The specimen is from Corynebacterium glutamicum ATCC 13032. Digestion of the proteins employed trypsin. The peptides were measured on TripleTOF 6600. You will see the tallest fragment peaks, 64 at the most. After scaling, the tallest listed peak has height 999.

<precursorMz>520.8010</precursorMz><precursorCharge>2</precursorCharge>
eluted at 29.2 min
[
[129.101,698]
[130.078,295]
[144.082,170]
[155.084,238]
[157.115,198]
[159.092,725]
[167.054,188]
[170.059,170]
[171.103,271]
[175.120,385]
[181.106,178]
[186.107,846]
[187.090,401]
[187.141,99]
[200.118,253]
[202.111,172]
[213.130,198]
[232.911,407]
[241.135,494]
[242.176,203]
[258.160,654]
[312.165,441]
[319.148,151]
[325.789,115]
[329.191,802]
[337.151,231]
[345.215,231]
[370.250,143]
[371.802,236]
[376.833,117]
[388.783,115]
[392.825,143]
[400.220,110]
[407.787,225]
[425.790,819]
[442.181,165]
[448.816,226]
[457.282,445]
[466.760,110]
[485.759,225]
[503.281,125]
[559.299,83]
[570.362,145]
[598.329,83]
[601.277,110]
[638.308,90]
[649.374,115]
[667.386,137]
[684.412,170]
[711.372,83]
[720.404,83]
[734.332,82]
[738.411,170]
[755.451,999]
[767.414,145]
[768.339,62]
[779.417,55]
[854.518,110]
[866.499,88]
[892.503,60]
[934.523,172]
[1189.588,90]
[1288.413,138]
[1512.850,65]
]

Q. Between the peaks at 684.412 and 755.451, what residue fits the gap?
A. The gap amounts to 71.039; the matching residue is alanine (A) at residue mass 71.037.

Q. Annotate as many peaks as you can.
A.
ion	m/z
Imm-W	159.092
y1	175.120
a2	258.160
y3-NH3	312.165
y3	329.191
y4	457.282
y5	570.362
y6-NH3	667.386
y6	684.412
y7-NH3	738.411
y7	755.451
y8	854.518
b8	866.499

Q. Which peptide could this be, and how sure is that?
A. WVANIKPGR [0.99]